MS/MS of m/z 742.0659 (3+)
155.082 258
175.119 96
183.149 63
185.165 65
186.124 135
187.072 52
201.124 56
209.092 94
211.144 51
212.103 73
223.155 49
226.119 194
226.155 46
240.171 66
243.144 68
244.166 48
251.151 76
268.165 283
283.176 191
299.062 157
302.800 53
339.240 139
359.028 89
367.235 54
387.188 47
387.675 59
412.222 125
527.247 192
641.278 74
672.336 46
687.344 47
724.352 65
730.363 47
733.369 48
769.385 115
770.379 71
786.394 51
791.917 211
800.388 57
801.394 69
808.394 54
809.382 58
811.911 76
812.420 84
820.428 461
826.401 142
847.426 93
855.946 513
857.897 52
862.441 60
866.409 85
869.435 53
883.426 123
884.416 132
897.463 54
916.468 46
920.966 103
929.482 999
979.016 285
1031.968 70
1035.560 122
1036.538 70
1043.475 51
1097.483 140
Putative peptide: GPLVFAGPIFMNHREQALAR
Probability correct: 0.90
PTMs: none
Calculated mass: 2223.1735 Da
Precursor mass error: +1.1 ppm
Bond coverage: 7 of 19
Source protein: E3 ubiquitin-protein ligase MYCBP2 (Mycbp2, Q7TPH6)
Protein positions: 877-896
Protein's organism: Mus musculus
Order not shown by the fragments: G1-P2, P8-A19
Marked peaks: y1+ +R = 175.119; y13++ = 791.917; y14++ +G = 820.428; y15++ +A = 855.946; y16++ +F = 929.482; y17++ +V = 979.016; y18++ +L = 1035.560; b2+ +GP = 155.082; b3+ +L = 268.165; b4+ +V = 367.235; y14-NH3++ = 811.911; y15-NH3++ = 847.426; y16-NH3++ = 920.966; a3+ = 240.171; a4+ = 339.240; internal-PL-CO = 183.149; internal-PL = 211.144; internal-AGP = 226.119

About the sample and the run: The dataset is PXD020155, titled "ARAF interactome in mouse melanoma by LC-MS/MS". The sample originates from Mus musculus. Experimental condition: strain: NRAS-mutated mouse melanoma cells; material: cultured melanoma cells; medium: HAM F-12 with 10% fetal bovine serum; extract: anti-ARAF immunoprecipitation, on-bead tryptic digest. The proteins were cleaved with trypsin. Instrument: Q Exactive HF-X; fragmentation: HCD.